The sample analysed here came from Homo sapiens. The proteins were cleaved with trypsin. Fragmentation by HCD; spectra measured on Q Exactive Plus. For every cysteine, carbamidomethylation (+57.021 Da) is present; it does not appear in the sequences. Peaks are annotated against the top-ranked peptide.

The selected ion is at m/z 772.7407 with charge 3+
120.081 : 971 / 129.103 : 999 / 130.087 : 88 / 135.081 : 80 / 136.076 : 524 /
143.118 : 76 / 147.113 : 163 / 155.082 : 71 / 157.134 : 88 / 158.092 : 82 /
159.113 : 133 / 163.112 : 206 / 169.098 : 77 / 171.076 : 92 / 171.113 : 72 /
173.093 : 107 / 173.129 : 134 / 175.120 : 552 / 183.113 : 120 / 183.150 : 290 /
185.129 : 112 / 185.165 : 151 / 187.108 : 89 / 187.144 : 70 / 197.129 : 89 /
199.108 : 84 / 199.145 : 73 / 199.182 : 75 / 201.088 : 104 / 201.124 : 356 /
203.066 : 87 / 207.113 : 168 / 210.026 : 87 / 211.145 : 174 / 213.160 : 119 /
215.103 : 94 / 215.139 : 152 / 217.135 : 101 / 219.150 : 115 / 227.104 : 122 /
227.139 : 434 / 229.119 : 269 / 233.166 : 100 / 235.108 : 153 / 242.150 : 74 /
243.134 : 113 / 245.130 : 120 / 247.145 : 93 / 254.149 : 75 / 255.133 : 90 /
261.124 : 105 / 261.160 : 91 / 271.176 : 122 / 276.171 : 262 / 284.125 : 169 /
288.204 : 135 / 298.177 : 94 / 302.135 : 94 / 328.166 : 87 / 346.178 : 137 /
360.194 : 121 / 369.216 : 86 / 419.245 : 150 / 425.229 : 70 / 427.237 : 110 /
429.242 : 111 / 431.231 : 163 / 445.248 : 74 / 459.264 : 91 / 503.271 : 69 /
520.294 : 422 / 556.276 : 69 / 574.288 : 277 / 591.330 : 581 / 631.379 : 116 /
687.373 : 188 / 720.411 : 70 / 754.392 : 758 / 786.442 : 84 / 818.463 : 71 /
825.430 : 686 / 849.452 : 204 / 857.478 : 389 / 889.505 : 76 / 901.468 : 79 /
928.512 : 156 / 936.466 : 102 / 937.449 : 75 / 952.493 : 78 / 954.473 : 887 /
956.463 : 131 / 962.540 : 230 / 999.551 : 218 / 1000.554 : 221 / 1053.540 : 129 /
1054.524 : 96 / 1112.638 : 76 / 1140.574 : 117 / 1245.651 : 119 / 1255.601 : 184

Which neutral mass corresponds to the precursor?
2315.200 Da [(m/z − 1.00728) × 3].

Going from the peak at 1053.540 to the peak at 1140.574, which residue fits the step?
Gap 87.034: serine (S), residue mass 87.032.

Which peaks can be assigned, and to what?
120.081 immonium F, 136.076 immonium Y, 155.082 internal-AT-H2O, 158.092 y1-NH3, 159.113 internal-SV-CO, 169.098 internal-SV-H2O, 173.093 internal-AT, 173.129 internal-TV-CO, 175.120 y1, 183.113 internal-TV-H2O, 185.165 internal-IV-CO, 187.108 internal-SV, 201.088 internal-EA, 201.124 internal-TV, 203.066 internal-DS, 207.113 internal-AY-CO, 213.160 internal-IV, 215.103 internal-VD, 215.139 internal-EI-CO, 217.135 internal-PF-CO, 229.119 internal-VE, 235.108 internal-AY, 243.134 internal-EI, 245.130 internal-PF, 271.176 y2-NH3, 276.171 b2, 284.125 internal-VDS-H2O, 288.204 y2, 302.135 internal-VDS, 328.166 internal-PFT-H2O, 346.178 internal-PFT, 419.245 y3, 425.229 b7++, 445.248 internal-PFTV, 503.271 b4-NH3, 520.294 b4, 574.288 internal-PFTVE, 591.330 y5, 687.373 internal-PFTVEI, 720.411 b6, 754.392 y6, 825.430 y7, 849.452 b7, 936.466 y8-H2O, 937.449 y8-NH3, 954.473 y8, 962.540 b8, 1053.540 y9, 1140.574 y10, 1245.651 b11-H2O, 1255.601 y11

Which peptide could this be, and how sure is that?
{"FKPFTVEIVDSVEAYATMLR": "near certain"}

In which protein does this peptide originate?
Phosphoglucomutase-1 (PGM1, P36871), residues 181 to 200.

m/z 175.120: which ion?
The peak at m/z 175.120 is the ion y1, which here means the last residue (R), charge 1+.

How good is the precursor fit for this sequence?
With a calculated m/z of 772.7363, the error comes to +5.7 ppm.